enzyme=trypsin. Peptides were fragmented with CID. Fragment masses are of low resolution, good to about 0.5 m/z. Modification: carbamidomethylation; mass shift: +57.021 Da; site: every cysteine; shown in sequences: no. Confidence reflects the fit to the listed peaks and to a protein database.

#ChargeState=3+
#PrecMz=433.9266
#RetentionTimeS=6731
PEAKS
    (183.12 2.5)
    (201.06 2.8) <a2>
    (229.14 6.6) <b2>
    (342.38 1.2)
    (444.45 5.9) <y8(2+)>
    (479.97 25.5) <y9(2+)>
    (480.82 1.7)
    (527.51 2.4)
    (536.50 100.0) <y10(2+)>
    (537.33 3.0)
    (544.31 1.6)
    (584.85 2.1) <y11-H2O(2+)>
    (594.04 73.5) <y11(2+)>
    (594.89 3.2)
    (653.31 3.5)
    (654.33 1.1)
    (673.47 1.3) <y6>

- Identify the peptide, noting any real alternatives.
  IDIATLEAAVRK (99%)

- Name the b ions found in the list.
  b2.

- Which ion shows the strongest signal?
  Peak m/z 536.50 -> y10(2+): the last 10 residues (IATLEAAVRK), charge 2+.

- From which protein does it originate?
  PhnB-like domain-containing protein (Bd1884, Q6MLW9, Bdellovibrio bacteriovorus), residues 148 to 159.